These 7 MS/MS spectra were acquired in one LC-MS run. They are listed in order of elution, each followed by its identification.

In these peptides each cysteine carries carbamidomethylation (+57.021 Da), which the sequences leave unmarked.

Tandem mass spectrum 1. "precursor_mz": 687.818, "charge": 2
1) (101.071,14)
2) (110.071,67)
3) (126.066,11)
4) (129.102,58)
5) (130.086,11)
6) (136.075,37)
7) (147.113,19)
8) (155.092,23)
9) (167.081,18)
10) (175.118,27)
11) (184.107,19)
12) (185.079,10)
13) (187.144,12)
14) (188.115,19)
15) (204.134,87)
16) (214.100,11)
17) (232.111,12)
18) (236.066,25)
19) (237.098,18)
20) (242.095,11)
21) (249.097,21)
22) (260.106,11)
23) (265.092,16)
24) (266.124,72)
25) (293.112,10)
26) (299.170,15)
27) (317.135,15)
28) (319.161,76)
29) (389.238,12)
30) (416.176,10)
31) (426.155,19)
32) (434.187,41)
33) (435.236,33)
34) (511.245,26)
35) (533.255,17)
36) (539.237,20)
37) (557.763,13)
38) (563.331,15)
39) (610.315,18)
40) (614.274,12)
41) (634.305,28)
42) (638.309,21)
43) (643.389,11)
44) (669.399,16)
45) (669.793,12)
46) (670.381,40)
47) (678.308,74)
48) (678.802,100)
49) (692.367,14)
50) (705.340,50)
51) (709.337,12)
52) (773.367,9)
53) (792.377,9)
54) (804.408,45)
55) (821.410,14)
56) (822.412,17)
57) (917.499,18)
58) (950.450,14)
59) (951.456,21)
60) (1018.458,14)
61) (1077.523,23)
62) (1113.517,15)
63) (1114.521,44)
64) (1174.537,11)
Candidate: QMYEEEKPYR via the M+2 peak (probable, 95%)
Protein: Eukaryotic translation initiation factor 3 subunit B (AXG93_2646s1190, A0A176W7B0)
Measured neutral mass: 1373.621 Da (M+2 peak)
Explained peaks: parent-NH3 2+ 678.308, y8 isotope 1114.521, imm. Y 136.075, y3 435.236, y1 175.118, y7 isotope 951.456, y6 isotope 822.412, y4 563.331, y8 1113.517, a1 101.071, y5 692.367, y6 821.410, y7 950.450, a2 232.111, y9-NH3 2+ 614.274, b2 260.106, b2-H2O 242.095

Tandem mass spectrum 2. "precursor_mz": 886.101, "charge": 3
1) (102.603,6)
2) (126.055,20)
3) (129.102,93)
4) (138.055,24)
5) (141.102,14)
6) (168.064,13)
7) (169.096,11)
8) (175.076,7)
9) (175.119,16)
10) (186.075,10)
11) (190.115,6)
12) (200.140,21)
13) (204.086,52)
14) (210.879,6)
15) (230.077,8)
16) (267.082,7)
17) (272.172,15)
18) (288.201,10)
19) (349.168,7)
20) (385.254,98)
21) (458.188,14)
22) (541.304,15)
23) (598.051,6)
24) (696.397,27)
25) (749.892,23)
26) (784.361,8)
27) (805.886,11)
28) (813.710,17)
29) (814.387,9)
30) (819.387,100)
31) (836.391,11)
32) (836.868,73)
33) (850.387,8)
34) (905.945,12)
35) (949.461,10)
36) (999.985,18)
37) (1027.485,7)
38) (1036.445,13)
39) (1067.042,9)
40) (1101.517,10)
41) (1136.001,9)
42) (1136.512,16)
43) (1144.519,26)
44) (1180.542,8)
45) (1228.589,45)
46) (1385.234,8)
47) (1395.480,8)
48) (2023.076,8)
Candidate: AKPASSDTSSLNGENDAGEKPVDPIR via the M+1 peak (probable, 90%)
Measured neutral mass: 2655.281 Da (M+1 peak)
Explained peaks: y24 3+ 819.387, y3 385.254, y24 2+ 1228.589, y6 696.397, y22 2+ 1144.519, b2 200.140, y19 2+ 999.985, b23 2+ isotope 1136.512, y1 175.119, y10 2+ 541.304, int PASSD 458.188, y17 2+ 905.945, y15 2+ 805.886, y2 288.201, y18 2+ 949.461, b23 2+ 1136.001, b11-H2O 1027.485

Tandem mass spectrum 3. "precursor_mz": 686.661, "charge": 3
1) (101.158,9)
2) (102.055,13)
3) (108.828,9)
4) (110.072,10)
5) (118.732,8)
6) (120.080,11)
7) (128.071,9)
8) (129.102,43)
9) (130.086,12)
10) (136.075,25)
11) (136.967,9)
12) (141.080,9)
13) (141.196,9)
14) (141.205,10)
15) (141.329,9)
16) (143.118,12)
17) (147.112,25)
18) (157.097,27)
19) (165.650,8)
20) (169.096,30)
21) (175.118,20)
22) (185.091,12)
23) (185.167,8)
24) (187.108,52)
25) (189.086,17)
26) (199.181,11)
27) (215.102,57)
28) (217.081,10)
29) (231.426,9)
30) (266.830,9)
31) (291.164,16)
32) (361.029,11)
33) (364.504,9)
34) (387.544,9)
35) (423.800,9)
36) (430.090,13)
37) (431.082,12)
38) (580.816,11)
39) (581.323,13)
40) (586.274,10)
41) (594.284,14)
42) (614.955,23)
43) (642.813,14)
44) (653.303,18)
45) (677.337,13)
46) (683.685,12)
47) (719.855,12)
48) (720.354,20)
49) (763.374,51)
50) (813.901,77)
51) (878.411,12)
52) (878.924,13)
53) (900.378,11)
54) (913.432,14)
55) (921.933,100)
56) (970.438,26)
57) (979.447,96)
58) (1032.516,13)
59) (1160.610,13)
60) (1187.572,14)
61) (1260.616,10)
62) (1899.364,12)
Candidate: VDSETSYDKDLDRLESGK via the M+1 peak (confident, 99%)
Measured neutral mass: 2056.961 Da (M+1 peak)
Explained peaks: y16 2+ 921.933, y17 2+ 979.447, y14 2+ 813.901, b2 215.102, a2 187.108, y13 2+ 763.374, y1-H2O 129.102, y17-H2O 2+ 970.438, imm. Y 136.075, y1 147.112, y16 3+ 614.955, y12 2+ isotope 720.354, y17 3+ 653.303, int TS 189.086, y3 291.164, y16-NH3 2+ 913.432, y10 1160.610, imm. E 102.055, y9 1032.516, y1-NH3 130.086, y15 2+ 878.411, y12 2+ 719.855, y10 2+ 580.816, int SE 217.081

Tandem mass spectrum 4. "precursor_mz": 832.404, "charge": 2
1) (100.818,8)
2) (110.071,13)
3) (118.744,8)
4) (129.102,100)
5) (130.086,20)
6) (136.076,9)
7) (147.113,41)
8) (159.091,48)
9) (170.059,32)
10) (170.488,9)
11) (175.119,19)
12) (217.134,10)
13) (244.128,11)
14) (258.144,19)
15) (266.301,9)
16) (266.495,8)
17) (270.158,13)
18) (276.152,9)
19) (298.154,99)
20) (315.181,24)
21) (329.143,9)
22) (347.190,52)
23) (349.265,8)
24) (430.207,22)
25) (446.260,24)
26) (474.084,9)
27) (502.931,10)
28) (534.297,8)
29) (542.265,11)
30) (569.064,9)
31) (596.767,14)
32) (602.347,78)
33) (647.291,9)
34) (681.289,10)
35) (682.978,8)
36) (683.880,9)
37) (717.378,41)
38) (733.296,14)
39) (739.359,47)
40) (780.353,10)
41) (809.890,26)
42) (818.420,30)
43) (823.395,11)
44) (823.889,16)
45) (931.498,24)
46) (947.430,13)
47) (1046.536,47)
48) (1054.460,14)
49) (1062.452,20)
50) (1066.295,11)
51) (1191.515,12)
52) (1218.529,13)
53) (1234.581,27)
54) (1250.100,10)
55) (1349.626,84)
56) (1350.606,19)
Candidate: WKDGMDLTN[Deamidated]GVVAEK (confident, 99%)
Measured neutral mass: 1662.793 Da
Explained peaks: y1-H2O 129.102, b2-NH3 298.154, y13 1349.626, y6 602.347, y3 347.190, imm. W 159.091, y10 1046.536, y14 2+ 739.359, y1 147.113, y7 717.378, y8 818.420, y12 1234.581, y4 446.260, y9 931.498, b2 315.181, b3 430.207, b9 1062.452, y1-NH3 130.086, y2-H2O 258.144, parent-NH3 2+ 823.889, b6 733.296, b11 1218.529, b8 947.430, parent-H2O 2+ 823.395, int KD 244.128, y2 276.152

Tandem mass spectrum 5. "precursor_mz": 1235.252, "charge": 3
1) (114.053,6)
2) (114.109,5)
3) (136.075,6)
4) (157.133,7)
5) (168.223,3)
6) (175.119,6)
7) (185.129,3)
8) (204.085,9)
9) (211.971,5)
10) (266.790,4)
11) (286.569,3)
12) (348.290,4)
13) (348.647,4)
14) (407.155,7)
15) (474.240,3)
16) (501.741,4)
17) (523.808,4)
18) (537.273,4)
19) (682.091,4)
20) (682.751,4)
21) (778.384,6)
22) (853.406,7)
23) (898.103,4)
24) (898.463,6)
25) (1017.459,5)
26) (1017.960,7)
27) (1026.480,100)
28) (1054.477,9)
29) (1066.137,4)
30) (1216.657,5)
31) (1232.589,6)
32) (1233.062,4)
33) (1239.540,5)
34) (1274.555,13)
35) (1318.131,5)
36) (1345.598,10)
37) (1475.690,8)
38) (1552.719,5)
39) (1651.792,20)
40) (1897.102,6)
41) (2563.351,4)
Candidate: AIYDQYGEEGLKGQVPPQGAQQAGYSNGGTTNTFR via the M+1 peak (probable, 85%) or other (unlikely, 15%)
Measured neutral mass: 3702.734 Da (M+1 peak)
Explained peaks: y20 2+ 1026.480, b15 1651.792, y12 1274.555, y13 1345.598, y10 1054.477, y20-NH3 2+ 1017.960, a2 157.133, y8 853.406, int YDQ 407.155, imm. Y 136.075, y24 2+ 1232.589, y7-H2O 778.384, y1 175.119, b14 1552.719, b11 1239.540, y20-H2O 2+ 1017.459, y4 537.273, b2 185.129

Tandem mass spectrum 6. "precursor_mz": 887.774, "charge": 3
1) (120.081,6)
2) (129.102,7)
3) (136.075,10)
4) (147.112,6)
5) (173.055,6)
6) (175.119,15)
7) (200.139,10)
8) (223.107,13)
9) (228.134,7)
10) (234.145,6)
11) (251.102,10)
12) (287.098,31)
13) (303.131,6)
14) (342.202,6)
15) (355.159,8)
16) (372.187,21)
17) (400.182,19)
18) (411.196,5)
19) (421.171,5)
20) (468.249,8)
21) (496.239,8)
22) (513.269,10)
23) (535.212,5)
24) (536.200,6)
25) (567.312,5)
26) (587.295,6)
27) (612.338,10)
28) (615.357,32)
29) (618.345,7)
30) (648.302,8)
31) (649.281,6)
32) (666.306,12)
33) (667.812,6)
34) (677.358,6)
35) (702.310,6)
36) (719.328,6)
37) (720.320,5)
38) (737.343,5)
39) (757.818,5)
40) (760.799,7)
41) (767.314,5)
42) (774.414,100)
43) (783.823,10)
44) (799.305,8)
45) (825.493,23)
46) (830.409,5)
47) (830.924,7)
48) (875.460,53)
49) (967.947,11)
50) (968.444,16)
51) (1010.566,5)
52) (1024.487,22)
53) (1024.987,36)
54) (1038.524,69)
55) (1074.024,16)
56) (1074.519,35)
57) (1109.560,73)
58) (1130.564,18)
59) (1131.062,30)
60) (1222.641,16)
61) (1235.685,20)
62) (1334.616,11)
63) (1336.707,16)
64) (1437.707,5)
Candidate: GDNILVICDCYTPQGQPIPTNKR via the M+2 peak (confident, 99%)
Measured neutral mass: 2660.300 Da (M+2 peak)
Explained peaks: y17 2+ isotope 1024.987, y18 2+ isotope 1074.519, y5 615.357, b3 287.098, y19 2+ isotope 1131.062, y7 825.493, y17 2+ 1024.487, a4 372.187, y11 1235.685, b4 400.182, y19 2+ 1130.564, y16 2+ isotope 968.444, y18 2+ 1074.024, y1 175.119, y16 2+ 967.947, imm. Y 136.075, b6 612.338, b5 513.269, b5-NH3 496.239, y11 2+ 618.345, b2 173.055, y9 1010.566, int PQGQ 411.196, y14 2+ 830.409

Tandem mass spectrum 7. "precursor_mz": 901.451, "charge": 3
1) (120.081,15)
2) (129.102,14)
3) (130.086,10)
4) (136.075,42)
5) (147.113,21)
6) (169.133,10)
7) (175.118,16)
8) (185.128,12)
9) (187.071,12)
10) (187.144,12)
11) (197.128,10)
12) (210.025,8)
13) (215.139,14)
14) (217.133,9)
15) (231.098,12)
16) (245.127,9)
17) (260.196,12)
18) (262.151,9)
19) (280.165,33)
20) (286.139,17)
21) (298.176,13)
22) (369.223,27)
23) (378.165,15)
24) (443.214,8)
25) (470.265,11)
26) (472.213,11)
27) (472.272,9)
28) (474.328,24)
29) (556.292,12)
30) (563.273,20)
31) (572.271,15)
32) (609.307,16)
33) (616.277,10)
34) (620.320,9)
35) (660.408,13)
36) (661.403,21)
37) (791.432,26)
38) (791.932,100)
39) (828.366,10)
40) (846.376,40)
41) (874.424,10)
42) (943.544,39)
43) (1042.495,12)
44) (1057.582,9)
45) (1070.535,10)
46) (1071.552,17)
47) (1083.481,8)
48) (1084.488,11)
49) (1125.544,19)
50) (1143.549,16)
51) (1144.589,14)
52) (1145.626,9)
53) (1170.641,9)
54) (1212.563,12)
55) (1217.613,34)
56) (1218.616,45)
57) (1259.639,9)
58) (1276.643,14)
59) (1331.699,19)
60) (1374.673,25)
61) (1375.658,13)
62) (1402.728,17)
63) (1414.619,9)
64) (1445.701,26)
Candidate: TETKN[Deamidated]GDVPVTIADDSNPWWTLLK via the M+1 peak (probable, 90%)
Measured neutral mass: 2701.331 Da (M+1 peak)
Explained peaks: b8 846.376, y7 943.544, int PVT-H2O 280.165, y12 1445.701, y11 1374.673, y4 474.328, y1 147.113, b11-H2O 2+ 563.273, b11-H2O 1125.544, b11 1143.549, y1-H2O 129.102, int PVT 298.176, y5 660.408, y3 2+ 187.144, b2 231.098, b10 1042.495, y2 260.196, b22-H2O 2+ 1212.563, b8-H2O 828.366, y1-NH3 130.086, y8 1057.582, y10 1259.639, y7 2+ 472.272, b4-NH3 443.214

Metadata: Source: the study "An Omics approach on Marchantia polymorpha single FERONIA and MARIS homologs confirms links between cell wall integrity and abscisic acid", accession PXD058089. The biological source of the sample is Marchantia polymorpha. Sample details: run type: fraction series; material: thallus with rhizoids; pooled conditions: Tak-1, Tak-2, Mpfer-1, Mpmri-1; extract: strong cation exchange fractionation; fraction: SCX fraction 7. Protease for the digest: trypsin. Fragmentation by HCD; spectra measured on Q Exactive Plus.